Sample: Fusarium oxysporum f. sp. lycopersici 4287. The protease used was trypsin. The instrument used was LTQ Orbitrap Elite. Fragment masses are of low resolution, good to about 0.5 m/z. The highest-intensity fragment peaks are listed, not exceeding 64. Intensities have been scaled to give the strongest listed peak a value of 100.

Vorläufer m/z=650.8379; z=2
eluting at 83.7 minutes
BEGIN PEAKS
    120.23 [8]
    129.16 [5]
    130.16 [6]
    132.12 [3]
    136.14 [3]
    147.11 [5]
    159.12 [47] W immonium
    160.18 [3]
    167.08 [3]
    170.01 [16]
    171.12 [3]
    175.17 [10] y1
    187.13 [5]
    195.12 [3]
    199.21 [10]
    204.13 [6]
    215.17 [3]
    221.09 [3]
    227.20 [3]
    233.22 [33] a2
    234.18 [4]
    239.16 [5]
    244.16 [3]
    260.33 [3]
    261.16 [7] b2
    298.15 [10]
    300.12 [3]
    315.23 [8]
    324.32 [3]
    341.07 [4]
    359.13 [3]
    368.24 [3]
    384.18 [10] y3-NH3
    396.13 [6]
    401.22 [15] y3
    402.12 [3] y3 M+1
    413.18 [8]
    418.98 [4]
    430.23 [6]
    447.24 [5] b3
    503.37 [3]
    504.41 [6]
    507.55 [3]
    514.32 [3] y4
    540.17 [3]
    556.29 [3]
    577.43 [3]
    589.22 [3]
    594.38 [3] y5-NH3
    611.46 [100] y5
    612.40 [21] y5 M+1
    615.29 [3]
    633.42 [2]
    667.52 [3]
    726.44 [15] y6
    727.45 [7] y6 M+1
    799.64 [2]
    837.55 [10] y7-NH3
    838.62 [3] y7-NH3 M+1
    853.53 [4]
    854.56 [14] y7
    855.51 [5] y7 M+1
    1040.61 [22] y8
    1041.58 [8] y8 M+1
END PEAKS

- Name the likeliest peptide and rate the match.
  FIWQDPLPER
P(correct): 99%

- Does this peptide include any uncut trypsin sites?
  Zero.

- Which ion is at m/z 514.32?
  The identity of the m/z 514.32 peak is y4: the last 4 residues (LPER), charge 1+.

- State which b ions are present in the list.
  b2 and b3.

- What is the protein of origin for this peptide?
  Catalase-peroxidase (FOXG_17180, A0A0J9WCD4), residues 282 to 291; the same sequence is also encoded elsewhere (other genes: 2).